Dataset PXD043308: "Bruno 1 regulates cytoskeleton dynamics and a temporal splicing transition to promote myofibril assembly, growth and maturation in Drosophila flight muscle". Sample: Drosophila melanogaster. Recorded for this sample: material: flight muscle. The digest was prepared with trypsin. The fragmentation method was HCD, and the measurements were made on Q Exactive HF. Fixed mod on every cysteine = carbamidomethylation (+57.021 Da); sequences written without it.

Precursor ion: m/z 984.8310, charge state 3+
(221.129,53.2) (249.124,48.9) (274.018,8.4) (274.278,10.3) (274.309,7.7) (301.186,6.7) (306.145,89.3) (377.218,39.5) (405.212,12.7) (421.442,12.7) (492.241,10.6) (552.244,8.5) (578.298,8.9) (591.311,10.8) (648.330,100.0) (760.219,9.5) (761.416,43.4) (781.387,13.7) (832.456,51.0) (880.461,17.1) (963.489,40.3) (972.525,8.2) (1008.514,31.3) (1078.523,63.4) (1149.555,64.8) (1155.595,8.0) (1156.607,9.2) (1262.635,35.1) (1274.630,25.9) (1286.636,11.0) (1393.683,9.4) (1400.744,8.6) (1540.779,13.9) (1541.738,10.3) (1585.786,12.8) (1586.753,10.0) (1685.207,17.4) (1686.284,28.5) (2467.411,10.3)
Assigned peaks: 492.241 (y4), 591.311 (y5), 648.330 (y6), 761.416 (y7), 832.456 (y8), 963.489 (y9), 1078.523 (y10), 1149.555 (y11), 1262.635 (y12), 1393.683 (y13), 1540.779 (y14), 1274.630 (y23(2+)), 249.124 (b2), 306.145 (b3), 405.212 (b4), 1286.636 (b24-18(2+)), 221.129 (a2), 377.218 (a4)
Rank 1: TFGVPIAYHQAVQFMLADMAIGVETSR
How sure: 99%
Not ruled out: none found
Modifications: none
Theoretical neutral mass: 2951.4674 Da
Precursor mass error: +1.3 ppm
Cleavages seen: 14 of 26
Protein: Medium-chain specific acyl-CoA dehydrogenase, mitochondrial (Mcad, Q9VSA3)
Location: 304-330
Species: Drosophila melanogaster
Neutral mass: 2951.471 Da
Residues the ladder does not order: T1-F2, P5-Q13, E24-R27